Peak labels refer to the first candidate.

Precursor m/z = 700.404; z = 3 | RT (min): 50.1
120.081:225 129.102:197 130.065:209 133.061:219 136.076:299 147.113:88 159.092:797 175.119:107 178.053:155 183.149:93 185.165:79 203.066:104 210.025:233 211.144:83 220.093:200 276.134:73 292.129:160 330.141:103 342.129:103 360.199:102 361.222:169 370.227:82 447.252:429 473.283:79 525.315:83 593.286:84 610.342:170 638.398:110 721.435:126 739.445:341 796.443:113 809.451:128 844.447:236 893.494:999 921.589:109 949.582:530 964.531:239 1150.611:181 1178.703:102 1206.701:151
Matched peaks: y8 (893.494), immonium W (159.092), b9 (949.582), y8++ (447.252), b7 (739.445), y9 (964.531), y10 (1150.611), y5 (610.342), b7-H2O++ (361.222), b11 (1206.701), b7-H2O (721.435), y7 (796.443), b6 (638.398), a9 (921.589), y1 (175.119), a11 (1178.703), y3 (360.199), int LP-CO (183.149), int LP (211.144), b5 (525.315), b7++ (370.227), y4 (473.283)
Proposed peptides:
* RGLPTITPLWAPSVHIGQR - 99%
Elemental formula: C96H155N29O24; Calculated mass: 2098.1800 Da; Intensity explained: 64%; Backbone bonds with an ion: 11 of 18; Measured neutral mass: 2098.190 Da; Order not fixed by the main ion series: R1-T5, P8-L9, S13-V14, G17-Q18

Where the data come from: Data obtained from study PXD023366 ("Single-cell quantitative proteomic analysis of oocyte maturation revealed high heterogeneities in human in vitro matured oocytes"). organism=Homo sapiens. Sample conditions: material: oocyte (single cell); time: metaphase II; treatment: in vitro maturation. The proteins had been digested by trypsin. Instrument used: Q Exactive HF. Fragmentation used: HCD.